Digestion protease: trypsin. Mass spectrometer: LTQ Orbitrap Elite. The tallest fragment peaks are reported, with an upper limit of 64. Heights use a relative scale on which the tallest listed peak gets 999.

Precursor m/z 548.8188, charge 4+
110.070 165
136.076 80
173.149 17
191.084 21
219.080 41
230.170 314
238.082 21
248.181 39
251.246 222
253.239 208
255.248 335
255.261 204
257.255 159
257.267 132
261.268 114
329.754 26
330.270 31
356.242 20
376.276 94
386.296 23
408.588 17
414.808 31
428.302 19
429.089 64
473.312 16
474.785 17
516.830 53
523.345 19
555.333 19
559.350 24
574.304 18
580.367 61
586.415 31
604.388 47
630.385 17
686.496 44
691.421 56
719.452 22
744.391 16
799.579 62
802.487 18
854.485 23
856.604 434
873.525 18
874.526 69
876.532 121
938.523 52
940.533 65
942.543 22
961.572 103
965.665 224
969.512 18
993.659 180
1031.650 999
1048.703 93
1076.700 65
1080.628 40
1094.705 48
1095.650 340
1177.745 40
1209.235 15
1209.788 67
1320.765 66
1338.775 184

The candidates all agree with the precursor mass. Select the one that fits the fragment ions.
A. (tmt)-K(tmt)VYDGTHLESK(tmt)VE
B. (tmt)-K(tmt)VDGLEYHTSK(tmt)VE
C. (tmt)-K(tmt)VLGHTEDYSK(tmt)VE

C
Number of matched b and y ions: 3 for A, 3 for B and 11 for C.

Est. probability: 0.99
Matched peaks:
110.07 Imm-H
136.08 Imm-Y
230.17 intact tag
408.59 b7+++
604.39 y3+
686.50 b2+
691.42 y4+
799.58 b3+
854.49 y5+
856.60 b4+
965.67 a5+
969.51 y6+
993.66 b5+
1076.70 b6-H2O+
1094.71 b6+
1320.77 b8-H2O+
1338.78 b8+